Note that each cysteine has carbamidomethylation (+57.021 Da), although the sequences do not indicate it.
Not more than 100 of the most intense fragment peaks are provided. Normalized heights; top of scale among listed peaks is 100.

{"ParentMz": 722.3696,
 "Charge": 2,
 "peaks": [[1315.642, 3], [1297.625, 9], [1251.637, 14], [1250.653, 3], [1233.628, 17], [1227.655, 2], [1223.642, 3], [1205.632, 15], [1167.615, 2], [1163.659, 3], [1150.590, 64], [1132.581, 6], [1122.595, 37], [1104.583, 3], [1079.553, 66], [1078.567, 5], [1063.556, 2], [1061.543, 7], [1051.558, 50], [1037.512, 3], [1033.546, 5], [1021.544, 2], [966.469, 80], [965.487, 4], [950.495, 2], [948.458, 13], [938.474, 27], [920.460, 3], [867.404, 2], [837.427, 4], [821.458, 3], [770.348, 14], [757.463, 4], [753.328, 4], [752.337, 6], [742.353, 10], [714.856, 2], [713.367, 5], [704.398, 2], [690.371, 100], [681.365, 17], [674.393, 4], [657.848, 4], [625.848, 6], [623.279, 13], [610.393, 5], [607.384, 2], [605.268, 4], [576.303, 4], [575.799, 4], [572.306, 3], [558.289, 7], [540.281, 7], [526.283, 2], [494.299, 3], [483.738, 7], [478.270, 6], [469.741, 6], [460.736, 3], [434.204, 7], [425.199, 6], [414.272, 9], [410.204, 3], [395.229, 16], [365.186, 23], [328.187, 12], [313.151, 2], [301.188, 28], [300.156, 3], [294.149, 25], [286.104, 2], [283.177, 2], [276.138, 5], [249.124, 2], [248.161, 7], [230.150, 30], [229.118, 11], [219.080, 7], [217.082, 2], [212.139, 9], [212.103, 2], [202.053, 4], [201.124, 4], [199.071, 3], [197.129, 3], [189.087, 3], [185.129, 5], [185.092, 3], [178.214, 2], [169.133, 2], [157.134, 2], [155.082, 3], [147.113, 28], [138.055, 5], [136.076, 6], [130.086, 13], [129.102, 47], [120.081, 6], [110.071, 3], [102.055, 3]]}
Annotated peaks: 147.11 = y1 +K; 294.15 = y2 +M[+15.9949]; 365.19 = y3 +A; 478.27 = y4 +I; 674.39 = y6 +PV; 821.46 = y7 +F; 1227.66 = y10 +SYR; 657.85 = y11^2 +S; 217.08 = b2 +ES; 623.28 = b5 +SYR; 770.35 = b6 +F; 867.40 = b7 +P; 434.20 = b7^2; 966.47 = b8 +V; 483.74 = b8^2; 1079.55 = b9 +I; 540.28 = b9^2; 1150.59 = b10 +A; 575.80 = b10^2; 1297.63 = b11 +M[+15.9949]; 129.10 = y1-H2O; 130.09 = y1-NH3; 230.15 = y2-CH4SO; 276.14 = y2-H2O; 301.19 = y3-CH4SO; 414.27 = y4-CH4SO; 610.39 = y6-CH4SO; 757.46 = y7-CH4SO; 1163.66 = y10-CH4SO; 625.85 = y11-CH4SO^2; 199.07 = b2-H2O; 286.10 = b3-H2O; 605.27 = b5-H2O; 752.34 = b6-H2O; 753.33 = b6-NH3; 425.20 = b7-H2O^2; 948.46 = b8-H2O; 1061.54 = b9-H2O; 1132.58 = b10-H2O; 1233.63 = b11-CH4SO; 102.06 = a1; 189.09 = a2; 742.35 = a6; 938.47 = a8; 1051.56 = a9; 1122.60 = a10; 690.37 = prec-CH4SO^2; 713.37 = prec-H2O^2; 157.13 = IA-CO internal; 169.13 = PV-CO internal; 185.13 = IA internal; 197.13 = PV internal; 219.08 = AM[+15.9949] internal; 120.08 = Imm-F; 136.08 = Imm-Y; 576.30 = b10^2+i
Candidate: ESSYRFPVIAM[+15.9949]K
Chance of being right: 0.99
Molecular formula: C65H102N16O19S | Monoisotopic mass: 1442.7228 Da | Mass error: +1.3 ppm | Precursor neutral mass: 1442.725 Da | Stretches of unproven order: S3-R5

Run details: The biological source of the sample is Borreliella burgdorferi. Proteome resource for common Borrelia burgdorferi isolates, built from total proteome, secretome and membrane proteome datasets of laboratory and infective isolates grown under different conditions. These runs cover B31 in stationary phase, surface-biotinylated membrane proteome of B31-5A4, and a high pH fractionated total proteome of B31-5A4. The sample: run type: fraction series; strain: B31-5A4; extract: total proteome, high pH reversed-phase fractionation; fraction: fraction 14.